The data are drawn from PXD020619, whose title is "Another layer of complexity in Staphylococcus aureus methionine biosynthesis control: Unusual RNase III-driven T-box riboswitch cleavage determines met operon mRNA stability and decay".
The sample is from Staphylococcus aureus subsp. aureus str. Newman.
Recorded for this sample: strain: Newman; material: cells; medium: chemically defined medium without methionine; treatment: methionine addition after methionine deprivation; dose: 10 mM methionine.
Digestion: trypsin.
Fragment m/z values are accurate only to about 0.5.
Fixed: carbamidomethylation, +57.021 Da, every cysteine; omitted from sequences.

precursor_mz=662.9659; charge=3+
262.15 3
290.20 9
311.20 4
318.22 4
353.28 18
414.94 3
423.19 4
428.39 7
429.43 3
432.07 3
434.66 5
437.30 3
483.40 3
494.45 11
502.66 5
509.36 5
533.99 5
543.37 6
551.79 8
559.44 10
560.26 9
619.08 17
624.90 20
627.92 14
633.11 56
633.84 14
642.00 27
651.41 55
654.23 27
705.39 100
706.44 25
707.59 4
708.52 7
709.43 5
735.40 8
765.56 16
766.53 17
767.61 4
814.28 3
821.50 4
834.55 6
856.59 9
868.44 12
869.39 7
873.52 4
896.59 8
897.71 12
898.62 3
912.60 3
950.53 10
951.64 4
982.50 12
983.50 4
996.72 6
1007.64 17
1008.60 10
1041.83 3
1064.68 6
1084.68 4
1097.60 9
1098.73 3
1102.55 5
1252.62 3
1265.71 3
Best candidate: QFKENGWDNYPVCMAK (confidence 0.90)
Elemental formula: C88H127N23O26S2
Monoisotopic mass: 1985.8764 Da
Intensity explained: 40%
Cleavages seen: 6 of 15
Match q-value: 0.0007
Protein match: Formate--tetrahydrofolate ligase (fhs, A6QHR5)
Precursor neutral mass: 1985.876 Da
Residues whose order the peaks leave open: Q1-F2, K3-W7, P11-V12, C13-K16
Fragment assignments: 509.36 -> y4, 705.39 -> y6, 868.44 -> y7, 982.50 -> y8, 1097.60 -> y9, 856.59 -> y14++, 642.00 -> b10++, 873.52 -> b7-NH3, 494.45 -> b8-H2O++, 633.11 -> b10-H2O++, 706.44 -> y6 isotope, 869.39 -> y7 isotope, 983.50 -> y8 isotope, 1098.73 -> y9 isotope